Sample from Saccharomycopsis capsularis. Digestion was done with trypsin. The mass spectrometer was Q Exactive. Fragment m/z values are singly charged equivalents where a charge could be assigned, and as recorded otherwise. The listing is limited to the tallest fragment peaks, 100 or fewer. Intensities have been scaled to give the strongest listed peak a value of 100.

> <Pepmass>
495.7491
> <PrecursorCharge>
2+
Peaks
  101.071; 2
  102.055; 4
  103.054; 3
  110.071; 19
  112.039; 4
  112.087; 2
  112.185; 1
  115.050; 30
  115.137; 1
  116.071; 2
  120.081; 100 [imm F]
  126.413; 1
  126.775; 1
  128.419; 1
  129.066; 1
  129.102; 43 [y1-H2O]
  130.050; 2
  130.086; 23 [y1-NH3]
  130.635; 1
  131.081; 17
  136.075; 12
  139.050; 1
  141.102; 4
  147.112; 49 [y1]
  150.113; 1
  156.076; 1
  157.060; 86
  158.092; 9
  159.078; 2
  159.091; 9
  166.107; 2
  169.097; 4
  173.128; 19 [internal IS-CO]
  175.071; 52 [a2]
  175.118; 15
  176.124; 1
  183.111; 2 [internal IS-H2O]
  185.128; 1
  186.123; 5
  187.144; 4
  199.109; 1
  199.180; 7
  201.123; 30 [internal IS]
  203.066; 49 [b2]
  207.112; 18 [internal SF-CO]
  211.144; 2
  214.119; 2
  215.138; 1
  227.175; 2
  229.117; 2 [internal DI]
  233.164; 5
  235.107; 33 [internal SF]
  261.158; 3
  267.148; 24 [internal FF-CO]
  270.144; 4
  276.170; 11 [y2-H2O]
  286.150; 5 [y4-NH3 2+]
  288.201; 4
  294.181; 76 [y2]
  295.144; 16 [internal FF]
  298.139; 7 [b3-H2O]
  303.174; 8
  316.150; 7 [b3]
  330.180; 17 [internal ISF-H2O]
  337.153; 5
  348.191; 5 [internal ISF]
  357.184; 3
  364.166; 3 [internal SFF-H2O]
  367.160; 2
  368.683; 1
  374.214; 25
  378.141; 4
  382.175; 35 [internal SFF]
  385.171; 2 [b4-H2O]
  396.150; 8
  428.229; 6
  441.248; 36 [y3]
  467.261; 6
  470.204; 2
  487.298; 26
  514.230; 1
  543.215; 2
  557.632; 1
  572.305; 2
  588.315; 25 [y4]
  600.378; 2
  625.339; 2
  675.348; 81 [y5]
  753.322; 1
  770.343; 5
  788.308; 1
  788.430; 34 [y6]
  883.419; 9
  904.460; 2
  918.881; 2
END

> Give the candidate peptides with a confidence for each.
SDISFFFK
Estimated confidence: 99%